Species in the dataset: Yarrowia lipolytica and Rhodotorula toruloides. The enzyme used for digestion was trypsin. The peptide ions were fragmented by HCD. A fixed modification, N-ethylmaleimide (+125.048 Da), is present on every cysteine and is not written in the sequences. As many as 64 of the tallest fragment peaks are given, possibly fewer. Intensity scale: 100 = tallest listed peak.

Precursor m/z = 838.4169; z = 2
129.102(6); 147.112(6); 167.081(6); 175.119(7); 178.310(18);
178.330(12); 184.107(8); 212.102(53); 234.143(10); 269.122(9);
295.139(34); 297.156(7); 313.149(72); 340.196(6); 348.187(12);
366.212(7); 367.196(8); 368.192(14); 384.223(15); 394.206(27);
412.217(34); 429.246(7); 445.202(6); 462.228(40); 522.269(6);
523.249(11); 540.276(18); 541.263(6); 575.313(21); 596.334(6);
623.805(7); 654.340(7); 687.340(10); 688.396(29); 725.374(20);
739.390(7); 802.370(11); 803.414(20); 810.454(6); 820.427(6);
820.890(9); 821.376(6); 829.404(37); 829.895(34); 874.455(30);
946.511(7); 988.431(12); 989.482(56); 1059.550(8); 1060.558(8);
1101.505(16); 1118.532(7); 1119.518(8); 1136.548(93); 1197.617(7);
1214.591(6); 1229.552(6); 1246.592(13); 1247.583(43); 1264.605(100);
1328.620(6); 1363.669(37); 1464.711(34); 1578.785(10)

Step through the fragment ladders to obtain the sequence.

The precursor is at m/z 838.4169, its charge is 2+, and its neutral mass is 1674.819 Da.

Reading from the C-terminal end, the y series starts at water plus a proton (19.018):
y1 147.112: +128.094 = K
y2 234.143: +87.031 = S
y3 348.187: +114.044 = N
y4 462.228: +114.041 = N
y5 575.313: +113.085 = L/I
y6 688.396: +113.083 = L/I
y7 803.414: +115.018 = D
y8 874.455: +71.041 = A
y9 989.482: +115.027 = D
y10 1136.548: +147.066 = F
y11 1264.605: +128.057 = Q
y12 1363.669: +99.064 = V
y13 1464.711: +101.042 = T
Delta mass, final y ion to intact peptide (MH+): 211.12 = a mass that would fit N + P

b-ion series, N-terminus onward, starting at 1.007 (a proton):
b2 212.102: +211.095 = a mass that would fit N + P
b3 313.149: +101.047 = T
b4 412.217: +99.068 = V
b5 540.276: +128.059 = Q
b6 687.340: +147.064 = F
b7 802.370: +115.030 = D
b 988.431: +186.061 = a mass that would fit W, or A + D, or E + G
b 1101.505: +113.074 = L/I
b 1214.591: +113.086 = L/I
b 1328.620: +114.029 = N
Interval from the last b ion to the full peptide (MH+ less H2O): 329.20 = an open gap

These steps get as far as <211.095>TVQFDADLLNNSK, leaving the gaps open. L = Leu or Ile.

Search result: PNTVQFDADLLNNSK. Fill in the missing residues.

PN accounts for the 211.095 gap (calc. 211.096).
Calculated mass 1674.821 Da; observed 1674.819 Da.

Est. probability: 0.99
Ion assignments:
y1 +K	147.112
y2 +S	234.143
y3 +N	348.187
y4 +N	462.228
y5 +L	575.313
y6 +L	688.396
y7 +D	803.414
y8 +A	874.455
y9 +D	989.482
y10 +F	1136.548
y11 +Q	1264.605
y12 +V	1363.669
y13 +T	1464.711
y14 +N	1578.785
b2 +PN	212.102
b3 +T	313.149
b4 +V	412.217
b5 +Q	540.276
b6 +F	687.340
b7 +D	802.370
b9 +AD	988.431
b10 +L	1101.505
b11 +L	1214.591
b12 +N	1328.620
y1-H2O	129.102
y4-NH3	445.202
y10-H2O	1118.532
y10-NH3	1119.518
y11-H2O	1246.592
y11-NH3	1247.583
y11-H2O 2+	623.805
b3-H2O	295.139
b4-H2O	394.206
b5-H2O	522.269
b5-NH3	523.249
a2	184.107
a4	384.223
precursor-H2O 2+	829.404
precursor-NH3 2+	829.895